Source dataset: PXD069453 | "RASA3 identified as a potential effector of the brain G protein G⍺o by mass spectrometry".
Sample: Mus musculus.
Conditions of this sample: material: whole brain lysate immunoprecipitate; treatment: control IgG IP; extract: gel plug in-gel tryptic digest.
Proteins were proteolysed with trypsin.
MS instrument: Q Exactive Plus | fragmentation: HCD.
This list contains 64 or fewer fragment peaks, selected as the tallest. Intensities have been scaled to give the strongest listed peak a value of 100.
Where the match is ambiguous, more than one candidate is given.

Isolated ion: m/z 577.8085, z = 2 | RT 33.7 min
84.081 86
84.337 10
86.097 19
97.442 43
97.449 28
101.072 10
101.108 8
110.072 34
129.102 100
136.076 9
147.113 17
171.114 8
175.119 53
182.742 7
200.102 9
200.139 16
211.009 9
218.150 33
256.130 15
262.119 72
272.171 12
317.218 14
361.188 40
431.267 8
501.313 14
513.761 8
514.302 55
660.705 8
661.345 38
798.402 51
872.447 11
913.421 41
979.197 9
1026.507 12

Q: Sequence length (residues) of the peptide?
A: The peptide has 9 residues.

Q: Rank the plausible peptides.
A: KLDHC[Carbamidomethyl]NIVR
Confidence: confident

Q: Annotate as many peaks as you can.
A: [(175.119, "y1 +R"), (501.313, "y4 +NIV"), (661.345, "y5 +C[Carbamidomethyl]"), (798.402, "y6 +H"), (913.421, "y7 +D"), (1026.507, "y8 +L"), (513.761, "y8++"), (101.108, "a1"), (84.081, "imm K-NH3"), (86.097, "imm L/I"), (110.072, "imm H")]

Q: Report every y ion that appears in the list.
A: y1, y4, y5, y6, y7 and y8.

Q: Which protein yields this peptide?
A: Glycogen synthase kinase-3 alpha (Gsk3a, Q2NL51), residues 166 to 174; the same sequence is also encoded elsewhere (other genes: 1).

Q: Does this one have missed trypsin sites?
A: Yes; the enzyme missed 1, after K1.

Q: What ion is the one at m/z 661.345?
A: m/z: 661.345 | Ion: y5 | Description: the last 5 residues (CNIVR), charge 1+